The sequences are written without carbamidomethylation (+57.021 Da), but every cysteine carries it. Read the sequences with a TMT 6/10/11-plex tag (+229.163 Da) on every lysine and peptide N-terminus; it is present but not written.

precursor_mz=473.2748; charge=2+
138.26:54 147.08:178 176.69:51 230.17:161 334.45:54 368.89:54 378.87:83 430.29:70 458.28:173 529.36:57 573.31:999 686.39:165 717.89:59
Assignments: y(2) = 147.08, intact tag = 230.17, a(2) = 430.29, b(2) = 458.28, b(3) = 573.31, b(4) = 686.39
Best match: IDDLLGA, 0.95
Precursor error: -3.3 ppm | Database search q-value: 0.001 | Protein's organism: Danio rerio | Observed mass: 944.535 Da | Termini: one end was not made by the enzyme | Stretches of unproven order: I1-D2, G6-A7

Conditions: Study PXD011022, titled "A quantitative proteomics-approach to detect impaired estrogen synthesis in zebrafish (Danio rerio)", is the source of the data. Organism of origin: Danio rerio. Recorded for this sample: material: liver; time: 21 days exposure. The protein sample was treated with trypsin for digestion. Spectrometer: Q Exactive.